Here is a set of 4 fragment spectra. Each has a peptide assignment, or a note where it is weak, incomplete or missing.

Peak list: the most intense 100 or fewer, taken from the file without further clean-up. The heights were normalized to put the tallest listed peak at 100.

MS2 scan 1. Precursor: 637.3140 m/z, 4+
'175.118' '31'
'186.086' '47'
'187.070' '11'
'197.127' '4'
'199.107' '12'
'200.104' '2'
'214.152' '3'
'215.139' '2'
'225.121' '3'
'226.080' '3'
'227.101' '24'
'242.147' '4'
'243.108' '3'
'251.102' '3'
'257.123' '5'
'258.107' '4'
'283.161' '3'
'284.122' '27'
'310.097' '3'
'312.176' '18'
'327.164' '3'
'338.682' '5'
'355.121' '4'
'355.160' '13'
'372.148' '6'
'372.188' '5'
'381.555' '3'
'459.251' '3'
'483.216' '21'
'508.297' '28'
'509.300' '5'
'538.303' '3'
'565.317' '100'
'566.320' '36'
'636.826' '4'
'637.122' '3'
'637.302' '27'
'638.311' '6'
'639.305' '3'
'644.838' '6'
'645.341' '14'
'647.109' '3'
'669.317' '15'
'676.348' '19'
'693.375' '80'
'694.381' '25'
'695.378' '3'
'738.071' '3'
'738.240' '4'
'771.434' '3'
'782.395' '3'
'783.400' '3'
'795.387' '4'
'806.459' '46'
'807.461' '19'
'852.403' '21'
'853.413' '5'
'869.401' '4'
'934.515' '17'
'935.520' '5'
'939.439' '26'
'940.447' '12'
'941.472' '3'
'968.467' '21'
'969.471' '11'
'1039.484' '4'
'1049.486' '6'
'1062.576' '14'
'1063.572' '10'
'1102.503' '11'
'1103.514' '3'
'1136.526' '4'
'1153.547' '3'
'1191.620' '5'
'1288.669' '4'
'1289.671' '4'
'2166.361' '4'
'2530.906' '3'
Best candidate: [+43.0058]-QAGEIGEMKDGVPEGAQLQGPVHR - 98%
Chemical formula: C106H172N34O37S; Calculated mass: 2545.2343 Da; Error: -2.9 ppm; Bond coverage: 11 of 23
What each peak is: 175.118 = y1, 312.176 = y2, 508.297 = y4, 565.317 = y5, 283.161 = y5(2+), 693.375 = y6, 806.459 = y7, 934.515 = y8, 1062.576 = y10, 1191.620 = y11, 1288.669 = y12, 644.838 = y12(2+), 243.108 = b2, 676.348 = y6-17, 338.682 = y6-17(2+), 459.251 = y8-17(2+), 226.080 = b2-17, 186.086 = int(QG), 187.070 = int(GE), 197.127 = int(VP), 199.107 = int(PE-28), 200.104 = int(AQ), 214.152 = int(QL-28), 227.101 = int(PE), 242.147 = int(QL), 257.123 = int(GAQ), 258.107 = int(AGE), 284.122 = int(PEG), 355.160 = int(PEGA), 483.216 = int(PEGAQ), 509.300 = y4+i, 566.320 = y5+i, 694.381 = y6+i, 807.461 = y7+i, 935.520 = y8+i, 1063.572 = y10+i, 1289.671 = y12+i

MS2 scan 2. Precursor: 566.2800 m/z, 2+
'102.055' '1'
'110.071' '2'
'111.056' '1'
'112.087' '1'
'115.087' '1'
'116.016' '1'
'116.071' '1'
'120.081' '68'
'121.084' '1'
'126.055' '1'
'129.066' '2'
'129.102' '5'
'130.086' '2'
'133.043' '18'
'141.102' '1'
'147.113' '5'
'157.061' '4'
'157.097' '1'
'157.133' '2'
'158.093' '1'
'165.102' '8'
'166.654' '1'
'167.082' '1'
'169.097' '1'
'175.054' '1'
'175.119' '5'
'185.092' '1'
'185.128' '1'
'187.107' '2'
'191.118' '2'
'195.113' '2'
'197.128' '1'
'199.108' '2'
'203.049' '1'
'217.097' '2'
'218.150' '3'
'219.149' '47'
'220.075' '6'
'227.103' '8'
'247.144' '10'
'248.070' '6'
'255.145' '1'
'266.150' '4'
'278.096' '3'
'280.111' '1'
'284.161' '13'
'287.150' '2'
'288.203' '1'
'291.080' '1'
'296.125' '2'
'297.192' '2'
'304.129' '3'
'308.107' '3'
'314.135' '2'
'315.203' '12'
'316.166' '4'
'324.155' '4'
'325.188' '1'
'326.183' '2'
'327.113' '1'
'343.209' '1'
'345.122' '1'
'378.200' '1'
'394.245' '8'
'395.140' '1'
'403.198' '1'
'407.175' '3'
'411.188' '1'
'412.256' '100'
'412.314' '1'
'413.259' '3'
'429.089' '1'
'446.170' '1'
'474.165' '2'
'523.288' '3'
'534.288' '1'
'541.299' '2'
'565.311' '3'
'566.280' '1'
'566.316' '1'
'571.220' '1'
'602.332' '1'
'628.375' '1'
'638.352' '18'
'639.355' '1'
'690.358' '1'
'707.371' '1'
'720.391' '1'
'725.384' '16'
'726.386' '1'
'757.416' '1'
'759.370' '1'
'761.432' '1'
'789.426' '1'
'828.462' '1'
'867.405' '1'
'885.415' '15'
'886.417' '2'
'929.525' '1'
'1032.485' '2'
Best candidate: VFC[+57.0215]SPEPPAK - 99%
Chemical formula: C51H78N12O15S; Calculated mass: 1130.5430 Da; Error: +2.1 ppm; Bond coverage: 9 of 9
What each peak is: 147.113 = y1, 218.150 = y2, 315.203 = y3, 412.256 = y4, 541.299 = y5, 638.352 = y6, 725.384 = y7, 885.415 = y8, 1032.485 = y9, 247.144 = b2, 407.175 = b3, 129.102 = y1-18, 130.086 = y1-17, 297.192 = y3-18, 394.245 = y4-18, 523.288 = y5-18, 707.371 = y7-18, 867.405 = y8-18, 219.149 = a2, 566.280 = prec(2+), 141.102 = int(PA-28), 157.097 = int(SP-28), 167.082 = int(SP-18), 169.097 = int(PA), 185.092 = int(SP), 195.113 = int(PP), 199.108 = int(PE-28), 220.075 = int(C[+57.0215]S-28), 227.103 = int(PE), 248.070 = int(C[+57.0215]S), 266.150 = int(PPA), 280.111 = int(FC[+57.0215]-28), 296.125 = int(SPE-18), 308.107 = int(FC[+57.0215]), 314.135 = int(SPE), 324.155 = int(PEP), 327.113 = int(C[+57.0215]SP-18), 345.122 = int(C[+57.0215]SP), 395.140 = int(FC[+57.0215]S), 411.188 = int(SPEP), 474.165 = int(C[+57.0215]SPE), 102.055 = immonium E, 120.081 = immonium F, 133.043 = immonium C(cam), 121.084 = immonium F+i, 413.259 = y4+i, 639.355 = y6+i, 726.386 = y7+i, 886.417 = y8+i

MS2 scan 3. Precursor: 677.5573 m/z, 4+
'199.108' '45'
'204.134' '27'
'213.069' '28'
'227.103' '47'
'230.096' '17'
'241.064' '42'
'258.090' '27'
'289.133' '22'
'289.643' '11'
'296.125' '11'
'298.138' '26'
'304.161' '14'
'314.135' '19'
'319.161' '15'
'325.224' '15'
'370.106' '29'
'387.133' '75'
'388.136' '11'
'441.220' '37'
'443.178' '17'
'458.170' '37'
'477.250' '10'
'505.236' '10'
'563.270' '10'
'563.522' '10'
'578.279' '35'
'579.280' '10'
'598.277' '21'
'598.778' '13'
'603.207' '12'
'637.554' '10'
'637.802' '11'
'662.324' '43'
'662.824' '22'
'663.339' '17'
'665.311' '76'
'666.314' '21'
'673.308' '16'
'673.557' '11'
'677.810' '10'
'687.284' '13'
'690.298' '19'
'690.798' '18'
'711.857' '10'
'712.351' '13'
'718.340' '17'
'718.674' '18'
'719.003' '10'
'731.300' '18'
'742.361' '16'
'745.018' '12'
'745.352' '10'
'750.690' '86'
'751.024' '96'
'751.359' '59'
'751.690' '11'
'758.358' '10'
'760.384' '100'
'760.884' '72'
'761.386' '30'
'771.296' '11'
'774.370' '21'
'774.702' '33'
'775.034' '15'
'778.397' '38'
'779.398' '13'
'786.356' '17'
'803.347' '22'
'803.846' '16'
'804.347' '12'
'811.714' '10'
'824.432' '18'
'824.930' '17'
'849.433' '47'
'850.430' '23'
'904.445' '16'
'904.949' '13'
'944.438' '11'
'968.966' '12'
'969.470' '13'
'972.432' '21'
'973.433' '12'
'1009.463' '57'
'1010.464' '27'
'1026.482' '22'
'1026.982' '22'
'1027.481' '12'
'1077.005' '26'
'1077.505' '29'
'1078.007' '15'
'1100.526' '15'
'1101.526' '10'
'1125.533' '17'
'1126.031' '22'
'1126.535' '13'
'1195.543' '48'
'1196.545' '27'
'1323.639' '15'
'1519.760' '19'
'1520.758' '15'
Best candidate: C[+57.0215]PEAPTDEC[+57.0215]KPVKWC[+57.0215]ALSHHER - 99%
Chemical formula: C114H175N35O36S3; Calculated mass: 2706.2101 Da; Error: -3.7 ppm; Bond coverage: 20 of 21
What each peak is: 304.161 = y2, 441.220 = y3, 578.279 = y4, 289.643 = y4(2+), 665.311 = y5, 778.397 = y6, 849.433 = y7, 1009.463 = y8, 505.236 = y8(2+), 1195.543 = y9, 598.277 = y9(2+), 1323.639 = y10, 662.324 = y10(2+), 711.857 = y11(2+), 1519.760 = y12, 760.384 = y12(2+), 824.432 = y13(2+), 904.445 = y14(2+), 968.966 = y15(2+), 1026.482 = y16(2+), 1077.005 = y17(2+), 718.340 = y17(3+), 1125.533 = y18(2+), 750.690 = y18(3+), 774.370 = y19(3+), 637.554 = y21(4+), 258.090 = b2, 387.133 = b3, 458.170 = b4, 771.296 = b7, 230.096 = a2, 673.308 = prec-17(4+), 199.108 = int(PT), 227.103 = int(PE), 289.133 = int(C[+57.0215]K), 296.125 = int(PTD-18), 298.138 = int(PEA), 314.135 = int(PTD), 325.224 = int(KPV), 443.178 = int(PTDE), 603.207 = int(PTDEC[+57.0215]), 731.300 = int(PTDEC[+57.0215]K), 388.136 = b3+i, 579.280 = y4+i, 598.778 = y9(2+)+i, 637.802 = y21(4+)+i, 662.824 = y10(2+)+i, 666.314 = y5+i, 673.557 = prec-17(4+)+i, 718.674 = y17(3+)+i, 719.003 = y17(3+)+2i, 751.024 = y18(3+)+i, 751.359 = y18(3+)+2i, 751.690 = y18(3+)+3i, 760.884 = y12(2+)+i, 761.386 = y12(2+)+2i, 774.702 = y19(3+)+i, 775.034 = y19(3+)+2i, 779.398 = y6+i, 824.930 = y13(2+)+i, 850.430 = y7+i, 904.949 = y14(2+)+i, 969.470 = y15(2+)+i, 1010.464 = y8+i, 1026.982 = y16(2+)+i, 1027.481 = y16(2+)+2i, 1077.505 = y17(2+)+i, 1078.007 = y17(2+)+2i, 1126.031 = y18(2+)+i, 1126.535 = y18(2+)+2i, 1196.545 = y9+i, 1520.758 = y12+i

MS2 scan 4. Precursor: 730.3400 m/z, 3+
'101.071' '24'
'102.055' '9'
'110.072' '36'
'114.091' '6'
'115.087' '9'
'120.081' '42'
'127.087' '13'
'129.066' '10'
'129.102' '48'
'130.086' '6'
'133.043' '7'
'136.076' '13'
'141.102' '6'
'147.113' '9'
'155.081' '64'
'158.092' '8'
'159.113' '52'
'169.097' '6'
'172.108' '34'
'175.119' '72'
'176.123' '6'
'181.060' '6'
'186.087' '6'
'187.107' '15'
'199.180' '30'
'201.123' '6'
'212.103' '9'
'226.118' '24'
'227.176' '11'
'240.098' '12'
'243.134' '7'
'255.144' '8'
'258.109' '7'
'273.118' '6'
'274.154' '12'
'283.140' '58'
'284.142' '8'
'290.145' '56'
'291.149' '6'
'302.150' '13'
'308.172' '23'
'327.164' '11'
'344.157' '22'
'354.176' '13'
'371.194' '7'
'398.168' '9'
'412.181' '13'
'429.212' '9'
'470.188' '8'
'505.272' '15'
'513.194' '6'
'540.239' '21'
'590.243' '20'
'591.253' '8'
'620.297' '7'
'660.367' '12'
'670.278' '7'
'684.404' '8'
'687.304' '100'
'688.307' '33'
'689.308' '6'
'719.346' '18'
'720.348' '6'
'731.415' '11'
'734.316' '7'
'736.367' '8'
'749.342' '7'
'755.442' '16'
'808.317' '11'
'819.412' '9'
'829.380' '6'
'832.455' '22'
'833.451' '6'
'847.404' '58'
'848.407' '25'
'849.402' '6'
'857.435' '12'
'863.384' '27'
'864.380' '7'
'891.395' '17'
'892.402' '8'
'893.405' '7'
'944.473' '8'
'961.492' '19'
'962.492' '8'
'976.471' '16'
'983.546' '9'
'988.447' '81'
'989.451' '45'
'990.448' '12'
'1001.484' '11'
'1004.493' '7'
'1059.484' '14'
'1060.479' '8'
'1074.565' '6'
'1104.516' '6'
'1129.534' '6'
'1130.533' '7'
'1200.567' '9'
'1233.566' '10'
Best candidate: IGHPQGEQPGQAPGFPGGADDR picked at isotope +1 - 65% or IGHPQGEQPGQ[+0.9840]APGFPGGADDR - 25%
What each peak is for the leading candidate: 175.119 = y1, 290.145 = y2, 687.304 = y7, 344.157 = y7(2+), 891.395 = y9, 988.447 = y10, 1059.484 = y11, 308.172 = b3, 719.346 = b7, 847.404 = b8, 1001.484 = b10, 1129.534 = b11, 1200.567 = b12, 158.092 = y1-17, 273.118 = y2-17, 670.278 = y7-17, 819.412 = a8, 127.087 = int(PG-28), 129.066 = int(GA), 141.102 = int(AP-28), 155.081 = int(PG), 169.097 = int(AP), 186.087 = int(QG), 212.103 = int(PGG), 226.118 = int(PQ), 240.098 = int(EQ-18), 258.109 = int(EQ), 283.140 = int(PQG), 302.150 = int(PGF), 354.176 = int(PGQA), 398.168 = int(PGGAD), 412.181 = int(PQGE), 513.194 = int(PGGADD), 540.239 = int(PQGEQ), 101.071 = immonium Q, 102.055 = immonium E, 110.072 = immonium H, 120.081 = immonium F, 176.123 = y1+i, 284.142 = int(PQG)+i, 291.149 = y2+i, 688.307 = y7+i, 689.308 = y7+2i, 720.348 = b7+i, 848.407 = b8+i, 892.402 = y9+i, 893.405 = y9+2i, 989.451 = y10+i, 990.448 = y10+2i, 1060.479 = y11+i, 1130.533 = b11+i

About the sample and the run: Taxon: Homo sapiens. Peptide fragmentation: HCD.